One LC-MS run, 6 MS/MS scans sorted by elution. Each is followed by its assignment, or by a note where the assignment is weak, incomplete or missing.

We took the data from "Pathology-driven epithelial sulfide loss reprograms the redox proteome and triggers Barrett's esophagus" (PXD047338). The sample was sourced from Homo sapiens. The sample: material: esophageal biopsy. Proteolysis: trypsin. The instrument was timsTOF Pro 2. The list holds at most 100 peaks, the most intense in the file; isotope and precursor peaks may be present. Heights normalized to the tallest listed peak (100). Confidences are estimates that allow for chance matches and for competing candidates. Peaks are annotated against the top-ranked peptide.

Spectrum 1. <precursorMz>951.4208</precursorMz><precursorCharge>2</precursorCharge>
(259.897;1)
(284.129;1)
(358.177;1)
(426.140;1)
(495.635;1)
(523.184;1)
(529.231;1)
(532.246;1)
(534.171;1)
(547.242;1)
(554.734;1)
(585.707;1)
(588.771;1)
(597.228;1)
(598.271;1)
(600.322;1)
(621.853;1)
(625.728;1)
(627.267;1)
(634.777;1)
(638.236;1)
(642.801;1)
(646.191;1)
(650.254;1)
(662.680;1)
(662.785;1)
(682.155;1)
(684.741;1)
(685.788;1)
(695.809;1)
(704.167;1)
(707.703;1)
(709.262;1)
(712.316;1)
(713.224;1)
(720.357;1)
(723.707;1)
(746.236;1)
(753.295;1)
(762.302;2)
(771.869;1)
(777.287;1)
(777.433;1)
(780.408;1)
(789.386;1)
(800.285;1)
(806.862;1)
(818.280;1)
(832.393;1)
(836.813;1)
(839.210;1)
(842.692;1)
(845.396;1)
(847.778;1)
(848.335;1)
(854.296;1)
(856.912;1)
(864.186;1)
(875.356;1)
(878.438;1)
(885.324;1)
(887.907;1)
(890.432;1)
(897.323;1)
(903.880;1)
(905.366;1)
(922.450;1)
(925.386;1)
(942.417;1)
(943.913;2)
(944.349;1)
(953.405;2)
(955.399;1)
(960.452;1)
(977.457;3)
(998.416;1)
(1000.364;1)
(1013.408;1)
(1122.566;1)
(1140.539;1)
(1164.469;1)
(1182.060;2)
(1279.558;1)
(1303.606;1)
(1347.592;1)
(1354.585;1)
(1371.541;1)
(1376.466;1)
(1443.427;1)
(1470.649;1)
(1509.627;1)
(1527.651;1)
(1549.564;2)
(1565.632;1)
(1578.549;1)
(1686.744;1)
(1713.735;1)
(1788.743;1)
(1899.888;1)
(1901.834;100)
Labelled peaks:
547.24: y_5
685.79: y_12++
762.30: b_7
789.39: y_7
806.86: y_14++
890.43: y_8
925.39: b_8
942.42: precursor-H2O++
977.46: y_9
1140.54: y_10
1509.63: b_14-H2O
1527.65: b_14
1713.74: y_15
Peptide candidates:
1. STTELDDYSTNKN[+0.9840]GNNK (low, 60%)
2. STTELDDYSTNKNGNN[+0.9840]K (very low, 15%)
3. STTELDDYSTNKNGN[+0.9840]NK (very low, 10%)

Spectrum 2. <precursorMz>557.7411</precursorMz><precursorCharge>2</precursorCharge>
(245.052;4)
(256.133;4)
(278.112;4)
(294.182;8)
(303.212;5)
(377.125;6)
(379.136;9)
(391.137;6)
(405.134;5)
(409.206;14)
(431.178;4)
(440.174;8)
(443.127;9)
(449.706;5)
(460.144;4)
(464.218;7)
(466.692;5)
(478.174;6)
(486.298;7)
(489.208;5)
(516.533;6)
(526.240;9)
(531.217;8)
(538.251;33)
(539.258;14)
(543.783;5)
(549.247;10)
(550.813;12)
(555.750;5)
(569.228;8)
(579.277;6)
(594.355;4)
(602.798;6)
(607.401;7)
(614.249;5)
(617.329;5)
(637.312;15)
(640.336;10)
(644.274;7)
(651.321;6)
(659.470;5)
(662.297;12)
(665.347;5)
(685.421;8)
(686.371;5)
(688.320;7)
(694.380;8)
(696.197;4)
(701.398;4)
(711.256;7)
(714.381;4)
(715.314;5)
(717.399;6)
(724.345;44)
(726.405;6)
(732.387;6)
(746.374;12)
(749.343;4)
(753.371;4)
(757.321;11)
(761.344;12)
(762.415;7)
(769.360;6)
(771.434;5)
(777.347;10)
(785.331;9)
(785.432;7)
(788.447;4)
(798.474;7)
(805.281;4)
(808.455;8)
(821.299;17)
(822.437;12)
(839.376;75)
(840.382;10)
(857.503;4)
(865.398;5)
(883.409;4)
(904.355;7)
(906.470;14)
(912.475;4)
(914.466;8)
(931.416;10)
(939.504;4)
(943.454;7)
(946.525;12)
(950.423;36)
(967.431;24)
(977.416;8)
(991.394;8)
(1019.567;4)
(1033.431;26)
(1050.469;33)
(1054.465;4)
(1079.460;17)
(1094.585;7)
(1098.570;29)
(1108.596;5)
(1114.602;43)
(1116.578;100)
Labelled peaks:
294.18: y_2
409.21: y_3
431.18: int(DSVE)
460.14: b_4-H2O
538.25: y_4
539.26: y_4 isotope
637.31: y_5
724.35: y_6
821.30: b_7
839.38: y_7
840.38: y_7 isotope
950.42: y_8-NH3
967.43: y_8
Peptide candidates:
1. M[+15.9949]QDSVEDFK (very high, 99%)
PTMs: oxidation on M1 | Monoisotopic mass: 1113.4648 Da | Bond coverage: 7 of 8 | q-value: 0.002 | Organism: Homo sapiens

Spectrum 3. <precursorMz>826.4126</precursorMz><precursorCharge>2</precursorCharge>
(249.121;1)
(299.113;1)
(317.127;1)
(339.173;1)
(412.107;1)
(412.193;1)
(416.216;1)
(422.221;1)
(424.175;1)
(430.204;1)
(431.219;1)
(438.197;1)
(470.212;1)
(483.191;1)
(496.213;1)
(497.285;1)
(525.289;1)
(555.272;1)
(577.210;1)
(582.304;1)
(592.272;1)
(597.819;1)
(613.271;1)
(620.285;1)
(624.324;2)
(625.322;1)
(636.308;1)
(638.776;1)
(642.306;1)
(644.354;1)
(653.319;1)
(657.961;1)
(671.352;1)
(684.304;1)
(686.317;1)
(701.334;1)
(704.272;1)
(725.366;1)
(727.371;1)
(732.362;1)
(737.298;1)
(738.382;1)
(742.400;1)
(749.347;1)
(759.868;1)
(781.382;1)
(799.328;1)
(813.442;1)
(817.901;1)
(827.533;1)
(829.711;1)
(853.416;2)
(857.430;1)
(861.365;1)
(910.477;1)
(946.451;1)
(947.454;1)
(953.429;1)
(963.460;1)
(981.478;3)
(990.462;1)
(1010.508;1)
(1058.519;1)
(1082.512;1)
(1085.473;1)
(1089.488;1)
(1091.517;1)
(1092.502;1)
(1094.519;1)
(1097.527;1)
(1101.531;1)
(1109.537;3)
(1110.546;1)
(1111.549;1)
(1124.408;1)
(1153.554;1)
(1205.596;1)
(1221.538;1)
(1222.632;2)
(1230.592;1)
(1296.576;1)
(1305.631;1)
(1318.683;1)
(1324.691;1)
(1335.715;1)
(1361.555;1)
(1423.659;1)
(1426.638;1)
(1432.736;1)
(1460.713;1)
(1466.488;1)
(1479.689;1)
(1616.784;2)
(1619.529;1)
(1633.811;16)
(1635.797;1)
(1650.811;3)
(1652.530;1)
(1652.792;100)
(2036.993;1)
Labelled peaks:
299.11: b_2-H2O
317.13: b_2
412.19: b_3-H2O
422.22: y_4
430.20: b_3
525.29: b_4-H2O
555.27: y_10++
624.32: y_6
625.32: y_6 isotope
671.35: b_5
725.37: y_7
781.38: b_6-H2O
817.90: precursor-NH3++
853.42: y_8
963.46: y_9-H2O
981.48: y_9
1010.51: b_8-H2O
1091.52: y_10-H2O
1092.50: y_10-NH3
1109.54: y_10
1110.55: y_10 isotope
1111.55: y_10 2nd isotope
1205.60: y_11-NH3
1222.63: y_11
1230.59: b_10
1318.68: y_12-NH3
1335.72: y_12
1432.74: y_13-NH3
Peptide candidates:
1. W[+15.9949]NLLQQQTTTTSSK (low, 40%)

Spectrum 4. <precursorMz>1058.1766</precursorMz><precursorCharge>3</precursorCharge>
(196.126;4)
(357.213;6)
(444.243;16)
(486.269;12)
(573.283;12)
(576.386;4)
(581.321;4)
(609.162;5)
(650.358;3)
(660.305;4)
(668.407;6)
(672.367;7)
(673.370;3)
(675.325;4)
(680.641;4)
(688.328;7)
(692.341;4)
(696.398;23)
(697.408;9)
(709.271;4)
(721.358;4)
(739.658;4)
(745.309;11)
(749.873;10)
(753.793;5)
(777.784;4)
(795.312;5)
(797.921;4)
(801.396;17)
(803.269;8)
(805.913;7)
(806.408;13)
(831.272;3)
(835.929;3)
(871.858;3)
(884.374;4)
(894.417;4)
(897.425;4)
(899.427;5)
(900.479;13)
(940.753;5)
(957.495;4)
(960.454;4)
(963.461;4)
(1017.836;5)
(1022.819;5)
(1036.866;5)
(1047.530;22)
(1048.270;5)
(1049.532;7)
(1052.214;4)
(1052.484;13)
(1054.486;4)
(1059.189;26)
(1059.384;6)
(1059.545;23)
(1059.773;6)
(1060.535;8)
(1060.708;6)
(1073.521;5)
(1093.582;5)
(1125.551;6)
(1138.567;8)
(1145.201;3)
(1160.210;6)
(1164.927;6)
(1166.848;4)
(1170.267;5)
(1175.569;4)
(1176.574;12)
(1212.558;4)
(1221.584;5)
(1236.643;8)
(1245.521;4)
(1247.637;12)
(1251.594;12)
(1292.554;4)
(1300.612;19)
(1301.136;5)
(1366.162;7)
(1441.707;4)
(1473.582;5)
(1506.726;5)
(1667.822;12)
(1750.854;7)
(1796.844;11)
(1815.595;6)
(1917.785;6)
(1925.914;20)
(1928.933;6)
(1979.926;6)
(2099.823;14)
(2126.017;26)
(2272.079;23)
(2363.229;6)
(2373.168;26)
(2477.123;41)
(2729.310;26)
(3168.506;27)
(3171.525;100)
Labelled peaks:
444.24: y_4
486.27: b_4
573.28: y_5
668.41: a_6
672.37: y_6
673.37: y_6 isotope
692.34: b_13++
696.40: b_6
801.40: y_7
805.91: b_16++
806.41: b_16++ isotope
900.48: y_8
960.45: y_18-NH3++
963.46: b_19++
1047.53: y_9
1052.48: precursor-NH3+++
1054.49: b_21-H2O++
1176.57: y_10
1236.64: b_12
1247.64: y_11
1300.61: b_25++
1667.82: b_17
1796.84: b_18
1925.91: b_19
1979.93: b_20-NH3
2126.02: b_21
2477.12: y_24
2729.31: b_26
Peptide candidates:
1. RSLEPLPSSGPDFGGLGEEAEFVEVEPEAK (high, 90%)
PTMs: none | Monoisotopic mass: 3171.5248 Da | Bond coverage: 15 of 29 | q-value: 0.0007 | Organism: Homo sapiens

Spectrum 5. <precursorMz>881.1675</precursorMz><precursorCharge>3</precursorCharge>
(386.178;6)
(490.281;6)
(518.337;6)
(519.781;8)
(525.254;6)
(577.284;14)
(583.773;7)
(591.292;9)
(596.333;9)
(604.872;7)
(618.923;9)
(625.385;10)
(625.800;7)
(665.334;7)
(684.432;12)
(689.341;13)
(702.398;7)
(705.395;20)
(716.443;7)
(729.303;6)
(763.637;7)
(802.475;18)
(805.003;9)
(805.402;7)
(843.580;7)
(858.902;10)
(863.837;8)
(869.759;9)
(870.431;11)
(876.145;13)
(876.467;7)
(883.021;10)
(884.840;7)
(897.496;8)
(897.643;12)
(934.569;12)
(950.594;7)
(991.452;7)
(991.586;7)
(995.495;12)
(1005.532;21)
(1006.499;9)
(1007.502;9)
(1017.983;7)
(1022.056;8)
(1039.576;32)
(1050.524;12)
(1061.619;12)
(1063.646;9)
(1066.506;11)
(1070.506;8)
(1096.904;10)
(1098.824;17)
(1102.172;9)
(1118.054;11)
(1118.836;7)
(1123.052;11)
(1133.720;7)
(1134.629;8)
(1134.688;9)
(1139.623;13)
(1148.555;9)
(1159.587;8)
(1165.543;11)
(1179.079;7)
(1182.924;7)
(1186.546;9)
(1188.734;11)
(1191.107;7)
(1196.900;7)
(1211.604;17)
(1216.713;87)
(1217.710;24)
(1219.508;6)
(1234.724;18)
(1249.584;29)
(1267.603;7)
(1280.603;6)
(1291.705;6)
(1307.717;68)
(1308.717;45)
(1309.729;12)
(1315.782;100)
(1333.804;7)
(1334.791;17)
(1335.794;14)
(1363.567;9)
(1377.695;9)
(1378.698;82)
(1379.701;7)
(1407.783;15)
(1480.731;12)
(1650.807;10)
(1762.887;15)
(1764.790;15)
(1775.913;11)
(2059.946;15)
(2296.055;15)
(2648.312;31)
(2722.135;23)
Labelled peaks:
625.39: b_7
684.43: y_6
705.40: b_8-NH3
934.57: b_10
1134.63: y_21-NH3++
1139.62: y_10
1216.71: b_13-H2O
1217.71: b_13-H2O isotope
1234.72: b_13
1307.72: y_12
1308.72: y_12 isotope
1309.73: y_12 2nd isotope
1315.78: b_14-H2O
1333.80: b_14
Peptide candidates:
1. GVAGALRPLVQATVPATPEQPVLDLK via the M+1 peak (very low, 20%)
2. GVAGALRPLVQ[+0.9840]ATVPATPEQPVLDLK (very low, 15%)
3. GVAGALRPLVQATVPATPEQ[+0.9840]PVLDLK (very low, 10%)

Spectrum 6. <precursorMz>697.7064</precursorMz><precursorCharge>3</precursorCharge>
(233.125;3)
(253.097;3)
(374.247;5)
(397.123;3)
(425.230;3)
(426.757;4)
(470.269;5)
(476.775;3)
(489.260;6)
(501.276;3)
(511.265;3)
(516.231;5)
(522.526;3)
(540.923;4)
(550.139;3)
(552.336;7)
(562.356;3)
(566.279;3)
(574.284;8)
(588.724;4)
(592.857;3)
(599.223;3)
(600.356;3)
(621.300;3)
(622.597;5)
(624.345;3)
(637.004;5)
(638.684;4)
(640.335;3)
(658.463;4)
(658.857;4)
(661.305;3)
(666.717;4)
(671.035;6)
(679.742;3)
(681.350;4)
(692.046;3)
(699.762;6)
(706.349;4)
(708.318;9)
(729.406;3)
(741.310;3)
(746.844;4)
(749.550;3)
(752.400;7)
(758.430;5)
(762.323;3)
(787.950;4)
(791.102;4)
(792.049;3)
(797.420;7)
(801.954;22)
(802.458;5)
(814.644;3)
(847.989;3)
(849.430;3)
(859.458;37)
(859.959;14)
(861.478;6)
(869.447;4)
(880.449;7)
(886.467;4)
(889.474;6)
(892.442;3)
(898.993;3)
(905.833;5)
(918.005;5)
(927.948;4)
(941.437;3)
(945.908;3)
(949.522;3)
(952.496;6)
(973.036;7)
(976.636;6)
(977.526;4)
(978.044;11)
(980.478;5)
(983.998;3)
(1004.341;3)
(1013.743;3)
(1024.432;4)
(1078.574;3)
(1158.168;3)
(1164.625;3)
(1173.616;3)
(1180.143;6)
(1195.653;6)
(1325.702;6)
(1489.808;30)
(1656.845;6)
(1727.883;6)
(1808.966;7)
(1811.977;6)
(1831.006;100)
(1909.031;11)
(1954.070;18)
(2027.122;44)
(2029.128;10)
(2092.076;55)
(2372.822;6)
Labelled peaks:
476.78: b_8-NH3++
681.35: y_11++
692.05: precursor-NH3+++
752.40: y_6
801.95: y_13++
802.46: y_13++ isotope
859.46: y_14++
859.96: y_14++ isotope
880.45: y_7
1489.81: y_12
1831.01: y_15
Peptide candidates:
1. M[+15.9949]LLDIKT[-18.0106]RLEQEIATYR (very low, 25%)
2. M[+15.9949]LLDIKTRLE[-18.0106]QEIATYR (very low, 15%)